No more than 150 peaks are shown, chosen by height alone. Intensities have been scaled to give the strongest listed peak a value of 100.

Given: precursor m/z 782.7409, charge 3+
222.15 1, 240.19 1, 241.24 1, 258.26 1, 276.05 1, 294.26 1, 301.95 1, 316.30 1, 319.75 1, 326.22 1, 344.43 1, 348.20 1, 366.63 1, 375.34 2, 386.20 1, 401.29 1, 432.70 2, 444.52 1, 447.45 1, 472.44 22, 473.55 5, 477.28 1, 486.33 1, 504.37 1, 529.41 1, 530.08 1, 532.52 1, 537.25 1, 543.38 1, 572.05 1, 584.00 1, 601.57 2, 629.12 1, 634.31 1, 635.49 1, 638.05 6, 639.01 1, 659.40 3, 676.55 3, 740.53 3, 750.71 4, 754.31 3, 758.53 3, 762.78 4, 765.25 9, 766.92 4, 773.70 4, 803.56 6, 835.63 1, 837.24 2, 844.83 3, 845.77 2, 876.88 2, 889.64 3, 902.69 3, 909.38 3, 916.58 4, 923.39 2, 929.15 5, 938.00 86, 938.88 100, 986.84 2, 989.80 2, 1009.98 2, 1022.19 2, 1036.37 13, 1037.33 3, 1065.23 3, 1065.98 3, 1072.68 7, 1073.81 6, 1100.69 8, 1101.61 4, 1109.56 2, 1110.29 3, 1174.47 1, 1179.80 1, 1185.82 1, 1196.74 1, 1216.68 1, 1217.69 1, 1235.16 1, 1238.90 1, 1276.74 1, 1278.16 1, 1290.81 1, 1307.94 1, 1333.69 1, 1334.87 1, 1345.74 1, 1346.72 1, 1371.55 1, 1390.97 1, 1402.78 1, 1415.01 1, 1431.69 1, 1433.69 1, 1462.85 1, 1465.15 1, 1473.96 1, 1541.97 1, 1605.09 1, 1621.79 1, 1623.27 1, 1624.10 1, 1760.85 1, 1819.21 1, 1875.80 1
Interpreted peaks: [(472.44, "y4"), (638.05, "y11^2+"), (844.83, "y15^2+"), (909.38, "y16^2+ +E"), (750.71, "y19^3+ +RFE"), (659.40, "b5"), (1072.68, "b9"), (773.70, "b13^2+"), (938.00, "b16^2+ +TLD"), (1036.37, "b18^2+ +PV"), (1100.69, "b19^2+ +E"), (754.31, "b6-H2O"), (765.25, "b13-NH3^2+"), (929.15, "b16-H2O^2+"), (473.55, "y4 13C")]
Best hit: (+26)-ARFEELNADLFRGTLDPVEK
Probability correct: 35%
Next best: n/a
Neutral mass: 2345.201 Da

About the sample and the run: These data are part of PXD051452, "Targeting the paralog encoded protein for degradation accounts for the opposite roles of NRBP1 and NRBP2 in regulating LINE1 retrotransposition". Sample from Homo sapiens. For digestion, trypsin was used. Fragment m/z values are accurate only to about 0.5.